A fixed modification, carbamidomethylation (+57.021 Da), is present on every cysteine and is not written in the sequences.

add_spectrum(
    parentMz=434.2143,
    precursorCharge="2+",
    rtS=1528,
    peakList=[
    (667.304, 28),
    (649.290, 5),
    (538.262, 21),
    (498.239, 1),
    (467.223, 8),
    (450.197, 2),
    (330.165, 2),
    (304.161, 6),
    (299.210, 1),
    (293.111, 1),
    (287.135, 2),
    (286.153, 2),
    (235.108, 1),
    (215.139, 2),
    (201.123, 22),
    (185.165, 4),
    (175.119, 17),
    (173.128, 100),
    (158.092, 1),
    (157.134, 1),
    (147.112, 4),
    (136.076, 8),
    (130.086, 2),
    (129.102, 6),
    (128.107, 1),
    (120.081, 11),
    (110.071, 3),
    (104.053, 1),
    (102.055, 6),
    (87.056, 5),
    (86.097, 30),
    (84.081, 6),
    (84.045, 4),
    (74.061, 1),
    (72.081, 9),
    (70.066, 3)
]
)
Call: SLEAYER (very strong, 99%)
Calculated mass: 866.4134 Da
Matched intensity: 81%
Bonds covered: 5 of 6
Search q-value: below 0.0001
Stretches of unproven order: S1-L2
Assignments: y1 (175.119), y2 (304.161), y3 (467.223), y4 (538.262), y5 (667.304), b2 (201.123), b3 (330.165), y1-NH3 (158.092), y2-H2O (286.153), y2-NH3 (287.135), y3-NH3 (450.197), y5-H2O (649.290), a2 (173.128), int. AY (235.108), int. YE (293.111), immonium E-H2O (84.045), immonium L/I (86.097), immonium E (102.055), immonium Y (136.076)

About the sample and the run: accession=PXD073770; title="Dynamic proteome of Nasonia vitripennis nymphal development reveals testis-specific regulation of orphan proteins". Source species: Nasonia vitripennis. Protease for the digest: trypsin. The instrument in this experiment was Q Exactive HF.